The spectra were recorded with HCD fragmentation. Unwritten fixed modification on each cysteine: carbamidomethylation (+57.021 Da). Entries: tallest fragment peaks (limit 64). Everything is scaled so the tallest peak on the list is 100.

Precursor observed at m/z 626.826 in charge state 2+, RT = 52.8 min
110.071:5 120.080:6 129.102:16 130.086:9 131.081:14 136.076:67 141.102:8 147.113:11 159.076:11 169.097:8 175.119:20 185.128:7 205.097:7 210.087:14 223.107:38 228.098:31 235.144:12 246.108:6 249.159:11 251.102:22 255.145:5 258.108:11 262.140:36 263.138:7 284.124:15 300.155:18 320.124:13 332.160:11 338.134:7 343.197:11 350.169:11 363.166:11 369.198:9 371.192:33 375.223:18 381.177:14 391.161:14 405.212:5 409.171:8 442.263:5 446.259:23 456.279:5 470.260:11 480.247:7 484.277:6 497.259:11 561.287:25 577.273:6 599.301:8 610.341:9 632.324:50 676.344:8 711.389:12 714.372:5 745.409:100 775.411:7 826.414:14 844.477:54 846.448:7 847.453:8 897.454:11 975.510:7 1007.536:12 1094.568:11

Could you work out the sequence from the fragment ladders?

The neutral mass is 1251.637 Da for the 2+ precursor at m/z 626.826.

y ladder (C-terminus first), start = water + proton (19.018):
y1 147.113: +128.095 = K
y2 262.140: +115.027 = D
y3 375.223: +113.083 = L/I
y4 446.259: +71.036 = A
y5 561.287: +115.028 = D
y6 632.324: +71.037 = A
y7 745.409: +113.085 = L/I
y8 844.477: +99.068 = V
y9 1007.536: +163.059 = Y
y10 1094.568: +87.032 = S
Taking the last y ion from MH+ leaves 158.08 = a gap, perhaps A + S, or G + T

From the N-terminus, the b series, with one proton (1.007) as its origin:
b2 159.076: +158.069 = a gap, perhaps A + S, or G + T
b3 246.108: +87.032 = S
b4 409.171: +163.063 = Y

So far the sequence reads [gap 158.069]SYVLADALDK, with masses in place of the unread parts. Mass does not tell L from I, so L stands for either.

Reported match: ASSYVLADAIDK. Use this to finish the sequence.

158.069: AS, 158.069 by calculation
Peptide mass: 1251.635 Da (calculated).

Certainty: 99%
Marked peaks: y1-H2O = 129.102 | y1-NH3 = 130.086 | a2 = 131.081 | immonium Y = 136.076 | y1 = 147.113 | b2 = 159.076 | int LA = 185.128 | int SY-CO = 223.107 | b3-H2O = 228.098 | int YV-CO = 235.144 | b3 = 246.108 | int SY = 251.102 | int ADA = 258.108 | y2 = 262.140 | int YV = 263.138 | int LAD = 300.155 | int SSY-H2O = 320.124 | int SYV-H2O = 332.160 | int SSY = 338.134 | int SYV = 350.169 | int LADA = 371.192 | y3 = 375.223 | a4 = 381.177 | b4-H2O = 391.161 | b4 = 409.171 | y4 = 446.259 | y5 = 561.287 | y6 = 632.324 | y7 = 745.409 | y8 = 844.477 | y9 = 1007.536 | y10 = 1094.568